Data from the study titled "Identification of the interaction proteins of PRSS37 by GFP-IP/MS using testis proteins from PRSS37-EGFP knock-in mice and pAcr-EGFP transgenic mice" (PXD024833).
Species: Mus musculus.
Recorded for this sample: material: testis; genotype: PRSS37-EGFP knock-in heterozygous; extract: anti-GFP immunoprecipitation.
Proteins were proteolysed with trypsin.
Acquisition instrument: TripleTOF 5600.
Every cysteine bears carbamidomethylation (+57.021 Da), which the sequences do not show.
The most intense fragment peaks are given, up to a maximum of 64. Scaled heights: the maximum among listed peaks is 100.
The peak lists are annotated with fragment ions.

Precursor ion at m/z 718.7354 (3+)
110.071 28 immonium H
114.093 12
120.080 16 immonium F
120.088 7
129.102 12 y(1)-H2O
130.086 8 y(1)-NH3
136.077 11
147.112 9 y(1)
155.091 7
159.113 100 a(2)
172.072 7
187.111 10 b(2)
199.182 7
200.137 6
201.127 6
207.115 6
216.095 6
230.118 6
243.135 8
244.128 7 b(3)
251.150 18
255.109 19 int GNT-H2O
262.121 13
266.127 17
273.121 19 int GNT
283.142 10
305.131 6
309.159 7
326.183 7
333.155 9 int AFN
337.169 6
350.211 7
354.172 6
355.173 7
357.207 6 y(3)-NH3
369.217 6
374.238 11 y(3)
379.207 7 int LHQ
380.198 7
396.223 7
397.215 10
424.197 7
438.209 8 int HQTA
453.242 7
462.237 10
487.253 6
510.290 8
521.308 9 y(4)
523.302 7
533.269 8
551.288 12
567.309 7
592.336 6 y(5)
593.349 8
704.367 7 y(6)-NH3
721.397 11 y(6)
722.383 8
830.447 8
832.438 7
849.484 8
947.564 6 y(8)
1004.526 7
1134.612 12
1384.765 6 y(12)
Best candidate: SVGNTVVLHQTALIEAFNLK
How sure: 0.90
Close rivals: none found
Calculated monoisotopic mass: 2153.1845 Da; Bond coverage: 9 of 19; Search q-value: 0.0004; Species: Mus musculus; Observed mass: 2153.184 Da; Residues the ladder does not order: S1-V2, N4-L8, H9-A12, N18-L19